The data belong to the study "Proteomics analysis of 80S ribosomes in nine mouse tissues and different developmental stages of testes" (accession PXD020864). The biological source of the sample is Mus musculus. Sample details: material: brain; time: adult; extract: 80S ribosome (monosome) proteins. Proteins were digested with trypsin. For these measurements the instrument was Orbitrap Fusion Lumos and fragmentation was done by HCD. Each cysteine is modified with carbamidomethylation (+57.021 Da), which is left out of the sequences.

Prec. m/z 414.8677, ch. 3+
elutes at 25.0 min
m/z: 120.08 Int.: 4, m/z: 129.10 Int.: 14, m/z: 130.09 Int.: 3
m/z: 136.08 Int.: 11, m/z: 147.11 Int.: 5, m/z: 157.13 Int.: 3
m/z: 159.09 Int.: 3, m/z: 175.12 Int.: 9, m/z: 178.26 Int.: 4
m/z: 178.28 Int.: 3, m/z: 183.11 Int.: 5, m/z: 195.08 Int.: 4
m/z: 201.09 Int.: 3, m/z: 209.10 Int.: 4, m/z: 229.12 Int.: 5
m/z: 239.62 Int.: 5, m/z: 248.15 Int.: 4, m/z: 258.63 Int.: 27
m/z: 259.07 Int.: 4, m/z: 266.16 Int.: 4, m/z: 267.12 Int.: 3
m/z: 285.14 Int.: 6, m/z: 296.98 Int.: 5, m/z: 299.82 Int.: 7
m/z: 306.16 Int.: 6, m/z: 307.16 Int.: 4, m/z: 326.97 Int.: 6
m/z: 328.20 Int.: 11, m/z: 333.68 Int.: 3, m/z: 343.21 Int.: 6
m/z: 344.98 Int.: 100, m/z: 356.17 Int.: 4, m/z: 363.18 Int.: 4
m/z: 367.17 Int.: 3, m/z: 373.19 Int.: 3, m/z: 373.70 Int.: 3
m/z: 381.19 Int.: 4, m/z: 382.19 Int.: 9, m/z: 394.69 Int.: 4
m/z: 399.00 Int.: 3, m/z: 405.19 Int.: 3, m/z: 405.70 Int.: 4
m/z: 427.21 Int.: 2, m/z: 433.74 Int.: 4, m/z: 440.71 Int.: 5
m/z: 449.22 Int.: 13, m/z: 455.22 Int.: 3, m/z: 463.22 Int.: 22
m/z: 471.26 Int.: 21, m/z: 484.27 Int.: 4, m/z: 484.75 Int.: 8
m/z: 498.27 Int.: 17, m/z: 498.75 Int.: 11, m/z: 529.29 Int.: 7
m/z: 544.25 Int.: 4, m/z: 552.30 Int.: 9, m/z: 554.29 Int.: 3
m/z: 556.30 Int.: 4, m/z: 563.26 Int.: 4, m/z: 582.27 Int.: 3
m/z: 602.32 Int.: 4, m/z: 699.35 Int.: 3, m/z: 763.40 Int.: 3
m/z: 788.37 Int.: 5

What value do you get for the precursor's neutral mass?
Evaluating 3 × (m/z − 1.00728) gives 1241.581 Da.

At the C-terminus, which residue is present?
Valine (V)

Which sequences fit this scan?
HKDYPFHAEV
How sure: 0.99
Runners-up: none

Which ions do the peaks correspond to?
imm(F) (120.08), imm(Y) (136.08), y2-H2O (229.12), b2-H2O (248.15), b2 (266.16), b3-H2O (363.18), b3 (381.19), b6++ (394.69), y4 (455.22), b7++ (463.22), b8++ (498.75), b4 (544.25), b9++ (563.26), y6 (699.35), b6 (788.37)

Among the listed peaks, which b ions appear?
b2, b3, b4, b6, b7, b8 and b9.

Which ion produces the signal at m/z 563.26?
The peak at m/z 563.26 belongs to b9++, i.e. the first 9 residues (HKDYPFHAE), charge 2+.

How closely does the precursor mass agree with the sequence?
That is an error of -1.3 ppm, since the calculated m/z is 414.8683.

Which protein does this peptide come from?
Aldo-keto reductase family 1 member B1 (Akr1b1, P45376), residues 307 to 316.